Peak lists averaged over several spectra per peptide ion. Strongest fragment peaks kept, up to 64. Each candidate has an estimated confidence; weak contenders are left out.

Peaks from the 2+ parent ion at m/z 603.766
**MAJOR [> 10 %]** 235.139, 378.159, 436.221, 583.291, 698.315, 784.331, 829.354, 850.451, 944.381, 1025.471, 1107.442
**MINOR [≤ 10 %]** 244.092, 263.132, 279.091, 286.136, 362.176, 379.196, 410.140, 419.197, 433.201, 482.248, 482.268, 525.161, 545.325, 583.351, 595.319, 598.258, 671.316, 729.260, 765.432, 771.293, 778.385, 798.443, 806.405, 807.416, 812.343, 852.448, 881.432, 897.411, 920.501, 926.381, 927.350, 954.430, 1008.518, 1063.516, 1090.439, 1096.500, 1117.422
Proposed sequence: VYDMDFGFGR, probability 0.99
Mods: none | Formula: C55H75N13O16S | Explained intensity: 72% | Bonds covered: 7 of 9 | Order taken from the database: F8-R10
Fragment ions:
379.20	y3
436.22	y4
583.29	y5
698.32	y6
829.35	y7
944.38	y8
1107.44	y9
263.13	b2
378.16	b3
771.29	b6
362.18	y3-17
419.20	y4-17
926.38	y8-18
927.35	y8-17
235.14	a2
279.09	internal-YD
525.16	internal-YDMD

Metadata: The analysed material came from Zea mays. Fragmented using CID.